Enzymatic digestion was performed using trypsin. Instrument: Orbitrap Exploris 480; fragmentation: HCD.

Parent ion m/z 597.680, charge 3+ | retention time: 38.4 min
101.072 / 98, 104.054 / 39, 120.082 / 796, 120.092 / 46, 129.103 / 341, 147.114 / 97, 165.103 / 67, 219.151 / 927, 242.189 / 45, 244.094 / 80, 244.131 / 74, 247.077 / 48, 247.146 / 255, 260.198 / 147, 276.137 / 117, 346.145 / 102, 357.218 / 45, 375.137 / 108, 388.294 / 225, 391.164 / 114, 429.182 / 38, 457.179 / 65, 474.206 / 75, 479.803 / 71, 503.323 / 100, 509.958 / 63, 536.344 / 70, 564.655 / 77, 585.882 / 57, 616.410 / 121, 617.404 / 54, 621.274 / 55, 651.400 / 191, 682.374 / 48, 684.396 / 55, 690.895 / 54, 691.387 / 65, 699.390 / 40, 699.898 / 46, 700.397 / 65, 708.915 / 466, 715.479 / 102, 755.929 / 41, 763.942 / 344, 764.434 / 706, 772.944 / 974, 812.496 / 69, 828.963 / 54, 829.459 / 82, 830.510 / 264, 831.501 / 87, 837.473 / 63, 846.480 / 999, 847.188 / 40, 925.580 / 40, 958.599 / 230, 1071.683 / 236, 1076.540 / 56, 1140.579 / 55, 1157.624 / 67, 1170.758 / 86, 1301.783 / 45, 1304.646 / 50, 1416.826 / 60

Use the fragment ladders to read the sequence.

A neutral mass of 1790.018 Da follows from the precursor at m/z 597.680 with charge 3+.

y ions read from the C-terminal end; the starting point is water plus a proton (19.018):
y1 147.114: +128.096 = K
y2 260.198: +113.084 = L/I
y3 388.294: +128.096 = K
y4 503.323: +115.029 = D
y5 616.410: +113.087 = L/I
y6 715.479: +99.069 = V
y7 830.510: +115.031 = D
y8 958.599: +128.089 = K
y9 1071.683: +113.084 = L/I
y10 1170.758: +99.075 = V
y11 1301.783: +131.025 = M
y12 1416.826: +115.043 = D
Intact peptide (MH+) less the final y ion: 374.20 = an open gap

The b series is read from the N-terminus and starts from a proton (1.007):
b2 247.146: +246.139 = a gap (could be F + V, in either order)
b ion 621.274: +374.128 = an open gap
b ion 1076.540: +455.266 = an open gap

Between the cleavages of b 247.146 and y 1416.826, by the precursor mass: 128.06 = Q

Combined: <gap 246.139>QDMVLKDVLDKLK. These steps give only the mass of each gap. Mass does not tell L from I, so L stands for either.

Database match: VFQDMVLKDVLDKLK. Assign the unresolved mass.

246.139 = VF (calculated 246.137)
Whole peptide: calculated 1790.001 Da, measured 1790.018.

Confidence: 99%
Fragment assignments:
101.072	imm. Q
104.054	imm. M
120.082	imm. F
129.103	y1-18
147.114	y1
219.151	a2
242.189	y2-18
244.094	QD internal
244.131	KD internal
247.077	DM internal
247.146	b2
260.198	y2
276.137	FQ internal
346.145	DMV internal
357.218	LKD internal
375.137	QDM internal
388.294	y3
391.164	FQD internal
474.206	QDMV internal
479.803	y8^2
503.323	y4
536.344	y9^2
564.655	y14^3
585.882	y10^2
616.410	y5
621.274	b5
651.400	y11^2
700.397	y12-17^2
708.915	y12^2
715.479	y6
763.942	y13-18^2
764.434	y13-17^2
772.944	y13^2
812.496	y7-18
830.510	y7
837.473	y14-18^2
846.480	y14^2
958.599	y8
1071.683	y9
1076.540	b9
1170.758	y10
1301.783	y11
1416.826	y12